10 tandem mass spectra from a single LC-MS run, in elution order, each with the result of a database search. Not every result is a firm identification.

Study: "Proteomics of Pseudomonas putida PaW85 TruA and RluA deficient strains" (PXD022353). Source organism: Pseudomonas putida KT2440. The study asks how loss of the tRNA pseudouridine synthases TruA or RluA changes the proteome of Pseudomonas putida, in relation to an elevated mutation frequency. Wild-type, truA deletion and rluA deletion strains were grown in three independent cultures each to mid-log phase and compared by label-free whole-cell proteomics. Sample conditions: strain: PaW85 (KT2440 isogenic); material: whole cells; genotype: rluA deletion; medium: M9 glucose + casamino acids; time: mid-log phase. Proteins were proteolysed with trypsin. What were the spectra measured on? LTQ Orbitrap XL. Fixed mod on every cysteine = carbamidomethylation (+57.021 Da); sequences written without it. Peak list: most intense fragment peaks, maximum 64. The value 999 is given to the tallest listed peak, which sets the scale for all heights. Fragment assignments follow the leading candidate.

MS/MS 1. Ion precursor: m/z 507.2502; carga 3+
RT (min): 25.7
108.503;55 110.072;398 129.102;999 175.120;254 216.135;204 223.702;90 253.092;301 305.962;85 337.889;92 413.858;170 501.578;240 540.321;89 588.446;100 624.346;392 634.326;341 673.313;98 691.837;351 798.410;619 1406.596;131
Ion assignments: 175.120 y1+ +R, 634.326 y10++, 691.837 y11++ +D, 253.092 b2+ +HD, 673.313 b11++, 501.578 prec-NH3+++, 110.072 H immonium
Top candidate: HDHDQLRAEKDR (fair)

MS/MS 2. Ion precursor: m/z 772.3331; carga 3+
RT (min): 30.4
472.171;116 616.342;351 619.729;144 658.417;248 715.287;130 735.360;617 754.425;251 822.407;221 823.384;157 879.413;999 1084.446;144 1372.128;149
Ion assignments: no ion series assigned
Top candidate: unknown

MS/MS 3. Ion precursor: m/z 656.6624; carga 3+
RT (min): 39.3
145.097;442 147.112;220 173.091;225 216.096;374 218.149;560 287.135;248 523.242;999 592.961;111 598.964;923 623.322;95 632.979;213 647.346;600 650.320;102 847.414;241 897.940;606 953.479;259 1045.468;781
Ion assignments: no ion series assigned
Top candidate: unknown

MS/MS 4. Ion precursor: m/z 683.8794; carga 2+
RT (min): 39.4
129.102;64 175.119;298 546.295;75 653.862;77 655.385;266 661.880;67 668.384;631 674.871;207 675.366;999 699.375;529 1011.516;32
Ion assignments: 175.119 y1+ +R, 668.384 y6+, 1011.516 y9+ +VED, 699.375 b6+, 546.295 b10++, 674.871 prec-H2O++, 675.366 prec-NH3++
Top candidate: KARVEDALHATR (good)
Molecular formula: C57H99N21O18

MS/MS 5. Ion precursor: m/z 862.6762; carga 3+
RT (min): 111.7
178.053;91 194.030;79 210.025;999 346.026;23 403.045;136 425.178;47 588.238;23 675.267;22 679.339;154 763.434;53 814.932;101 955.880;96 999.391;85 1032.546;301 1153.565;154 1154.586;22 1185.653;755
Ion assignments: no ion series assigned
Top candidate: no confident match

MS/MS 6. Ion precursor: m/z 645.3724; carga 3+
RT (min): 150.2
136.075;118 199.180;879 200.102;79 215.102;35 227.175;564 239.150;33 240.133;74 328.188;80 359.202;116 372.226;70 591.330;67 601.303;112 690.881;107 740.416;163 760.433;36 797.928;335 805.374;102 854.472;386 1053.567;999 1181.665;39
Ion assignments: 359.202 y3+ +PSR, 601.303 y5+ +NQ, 1053.567 y9+, 1181.665 y10+ +K, 591.330 y10++, 690.881 y12++ +AQ, 740.416 y13++ +V, 797.928 y14++ +D, 854.472 y15++ +I, 227.175 b2+ +LL, 199.180 a2+, 200.102 int. AQ, 215.102 int. DV, 328.188 int. IDV
Top candidate: LLIDVAQKPELLNQPSR (good)
Molecular formula: C86H148N24O26

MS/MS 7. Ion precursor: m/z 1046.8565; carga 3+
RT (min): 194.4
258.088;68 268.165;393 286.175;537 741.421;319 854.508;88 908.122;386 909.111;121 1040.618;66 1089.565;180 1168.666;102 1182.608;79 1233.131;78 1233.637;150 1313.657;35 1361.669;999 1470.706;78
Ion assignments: 741.421 y7+, 854.508 y8+ +L, 1040.618 y10+ +SV, 1168.666 y11+ +Q, 1089.565 y20++, 1182.608 y22++ +SV, 1233.131 y23++ +T, 1361.669 y25++ +PC, 1470.706 y27++ +SM, 286.175 b3+ +VVS, 268.165 b3-H2O+, 258.088 int. PC, 1233.637 y23++ iso1
Top candidate: VVSMPCTSVFDAQDAAYKQSVLPVEVAAR (tentative); VVSMPCTSVFDAQDAAYKQSVLPLEVGAR (tentative)

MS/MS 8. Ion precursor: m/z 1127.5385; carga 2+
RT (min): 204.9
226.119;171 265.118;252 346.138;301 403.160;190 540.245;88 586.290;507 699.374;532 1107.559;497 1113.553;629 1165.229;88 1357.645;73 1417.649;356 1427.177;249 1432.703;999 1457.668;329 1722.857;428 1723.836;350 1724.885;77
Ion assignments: no ion series assigned
Top candidate: unknown

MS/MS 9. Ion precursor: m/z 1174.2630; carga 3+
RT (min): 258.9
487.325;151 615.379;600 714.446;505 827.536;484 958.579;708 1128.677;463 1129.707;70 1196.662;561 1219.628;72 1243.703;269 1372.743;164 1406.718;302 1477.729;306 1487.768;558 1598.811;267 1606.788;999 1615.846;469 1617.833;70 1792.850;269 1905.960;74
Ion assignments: 487.325 y4+, 615.379 y5+ +Q, 714.446 y6+ +V, 827.536 y7+ +L, 958.579 y8+ +M, 1128.677 y10+ +GL, 1243.703 y11+ +D, 1372.743 y12+ +E, 1487.768 y13+ +D, 1615.846 y14+ +Q, 1406.718 b13+, 1477.729 b14+ +A, 1606.788 b15+ +E, 1792.850 b16+ +W, 1905.960 b17+ +L, 1598.811 y14-NH3+
Top candidate: LVCAADALHIDNLAEWLQDEDGLMLVQQLVK (good)
Molecular formula: C155H250N40O49S2

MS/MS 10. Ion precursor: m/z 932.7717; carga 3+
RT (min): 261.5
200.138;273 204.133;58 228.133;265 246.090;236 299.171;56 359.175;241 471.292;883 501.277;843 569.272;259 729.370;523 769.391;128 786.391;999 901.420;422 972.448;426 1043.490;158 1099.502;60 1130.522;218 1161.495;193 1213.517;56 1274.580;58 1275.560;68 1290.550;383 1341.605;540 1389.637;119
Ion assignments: no ion series assigned
Top candidate: none found